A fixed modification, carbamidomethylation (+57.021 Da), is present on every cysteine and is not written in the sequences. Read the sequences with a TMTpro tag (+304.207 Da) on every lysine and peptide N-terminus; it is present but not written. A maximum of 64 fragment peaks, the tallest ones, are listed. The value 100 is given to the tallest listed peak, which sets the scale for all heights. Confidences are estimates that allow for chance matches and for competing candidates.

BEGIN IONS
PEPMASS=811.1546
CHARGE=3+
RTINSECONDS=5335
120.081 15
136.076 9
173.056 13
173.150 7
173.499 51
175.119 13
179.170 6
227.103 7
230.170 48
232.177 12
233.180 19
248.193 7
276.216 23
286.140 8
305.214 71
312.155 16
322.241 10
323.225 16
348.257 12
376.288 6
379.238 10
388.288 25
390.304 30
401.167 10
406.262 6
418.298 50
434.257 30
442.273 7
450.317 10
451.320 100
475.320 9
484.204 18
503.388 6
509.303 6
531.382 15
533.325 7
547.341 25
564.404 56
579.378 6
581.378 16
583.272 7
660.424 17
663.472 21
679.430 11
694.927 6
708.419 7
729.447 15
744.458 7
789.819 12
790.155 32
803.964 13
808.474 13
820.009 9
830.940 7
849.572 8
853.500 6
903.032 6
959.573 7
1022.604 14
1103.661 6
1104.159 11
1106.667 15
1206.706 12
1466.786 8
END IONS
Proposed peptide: ILM(+15.99)DKPEMSVVLK - very strong, 99%
Modifications: oxidation on M3
Elemental formula: C91[13C]21H194N18[15N]6O29S2
Monoisotopic mass: 2430.4412 Da
Mass error: +0.3 ppm
Bonds covered: 8 of 12
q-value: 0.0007
Protein's organism: Rattus norvegicus
Neutral mass: 2430.442 Da
Ion assignments: 305.214 (intact tag) | 390.304 (a1) | 418.298 (b1) | 451.320 (y1) | 503.388 (a2) | 531.382 (b2) | 564.404 (y2) | 663.472 (y3) | 729.447 (b4-64) | 789.819 (parent-64^3) | 790.155 (parent-64^3+i) | 820.009 (y9^2) | 849.572 (y5) | 1206.706 (y8)

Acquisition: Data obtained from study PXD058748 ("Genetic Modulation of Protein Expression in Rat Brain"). Species: Rattus norvegicus. Conditions of this sample: material: whole brain. The sample was digested using trypsin. Spectra from Orbitrap Fusion, fragmentation method HCD.